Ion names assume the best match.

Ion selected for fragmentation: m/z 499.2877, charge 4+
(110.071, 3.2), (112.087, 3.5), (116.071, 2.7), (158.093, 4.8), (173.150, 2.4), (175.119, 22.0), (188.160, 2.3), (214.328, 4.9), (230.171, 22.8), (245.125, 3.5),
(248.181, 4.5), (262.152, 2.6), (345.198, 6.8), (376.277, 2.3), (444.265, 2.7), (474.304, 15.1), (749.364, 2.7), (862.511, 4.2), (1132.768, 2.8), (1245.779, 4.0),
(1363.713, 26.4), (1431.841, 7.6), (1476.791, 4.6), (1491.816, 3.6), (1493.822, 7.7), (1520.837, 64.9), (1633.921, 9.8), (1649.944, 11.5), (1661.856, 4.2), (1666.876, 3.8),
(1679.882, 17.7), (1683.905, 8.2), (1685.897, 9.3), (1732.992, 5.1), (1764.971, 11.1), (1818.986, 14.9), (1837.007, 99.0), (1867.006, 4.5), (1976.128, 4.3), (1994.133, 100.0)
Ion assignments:
y1 +R 175.12
y2 +S 262.15
y4 +IV 474.30
y6 +C[Carbamidomethyl]D 749.36
y10 1649.94
b1 +[TMT6plex]-D 345.20
b5 1245.78
b7 +C[Carbamidomethyl]D 1520.84
b8 +I 1633.92
b9 +V 1732.99
y1-17 158.09
y2-17 245.13
precursor 1994.13
R-17 immonium 112.09
cleaved tag 230.17
Match: [TMT6plex]-DGK[TMT6plex]K[TMT6plex]EC[Carbamidomethyl]DIVSR, 99%
PTMs: a TMT 6/10/11-plex tag on the N-terminus, a TMT 6/10/11-plex tag on K3, a TMT 6/10/11-plex tag on K4 and carbamidomethylation on C6 | Molecular formula: C76[13C]12H151N20[15N]3O26S | Theoretical neutral mass: 1993.1235 Da | Precursor error: -0.9 ppm | Share of listed intensity explained: 52% | Measured neutral mass: 1993.122 Da | Order not shown by the fragments: G2-E5, C6-D7

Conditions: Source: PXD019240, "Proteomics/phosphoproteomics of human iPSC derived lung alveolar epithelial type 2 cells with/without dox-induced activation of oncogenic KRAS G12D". The biological material was derived from Homo sapiens. The sample: strain: iPSC line with NKX2-1 GFP and SFTPC tdTomato reporters; material: iPSC-derived alveolar epithelial type 2 cells; genotype: doxycycline-inducible KRAS G12D in AAVS1; extract: whole proteome; tmt mix: doxycycline vs vehicle. Protease: trypsin. Note that the instrument was Q Exactive HF-X. The software merged each recognised isotope cluster into one peak at charge 1.